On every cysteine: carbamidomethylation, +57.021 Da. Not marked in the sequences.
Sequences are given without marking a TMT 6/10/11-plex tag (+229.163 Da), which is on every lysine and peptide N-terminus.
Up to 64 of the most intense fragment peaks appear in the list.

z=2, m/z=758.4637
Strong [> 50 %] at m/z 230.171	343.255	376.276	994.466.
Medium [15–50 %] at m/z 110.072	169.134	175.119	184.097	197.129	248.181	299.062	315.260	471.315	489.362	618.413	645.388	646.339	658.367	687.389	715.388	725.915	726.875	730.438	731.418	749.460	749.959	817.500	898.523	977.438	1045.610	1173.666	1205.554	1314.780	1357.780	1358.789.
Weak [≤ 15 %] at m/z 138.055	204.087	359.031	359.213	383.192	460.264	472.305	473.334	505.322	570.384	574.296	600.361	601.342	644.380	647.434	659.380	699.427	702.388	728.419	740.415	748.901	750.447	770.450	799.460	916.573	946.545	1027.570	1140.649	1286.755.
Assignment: LQVEAQELK - very strong
Monoisotopic mass: 1514.9074 Da
Explained intensity: 34%
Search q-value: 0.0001
Protein: Golgin B1 (Golgb1, G3V6A8)
Species: Rattus norvegicus
Neutral mass: 1514.913 Da
Interpreted peaks:
| m/z | ion |
|---|---|
| 230.171 | intact tag |
| 315.260 | a1 |
| 343.255 | b1 |
| 376.276 | y1 |
| 471.315 | b2 |
| 489.362 | y2 |
| 570.384 | b3 |
| 699.427 | b4 |
| 749.460 | prec-H2O++ |
| 749.959 | prec-NH3++ |
| 817.500 | y5 |
| 898.523 | b6 |
| 946.545 | y6 |
| 1027.570 | b7 |
| 1045.610 | y7 |
| 1140.649 | b8 |
| 1173.666 | y8 |

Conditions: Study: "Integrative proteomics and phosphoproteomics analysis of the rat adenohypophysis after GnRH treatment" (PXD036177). The sample was obtained from Rattus norvegicus. Experimental condition: material: adenohypophysis; multiplexed conditions: negative control and GnRH (gonadorelin) treated. The proteins underwent trypsin digestion. Data were collected with HCD fragmentation on Q Exactive HF.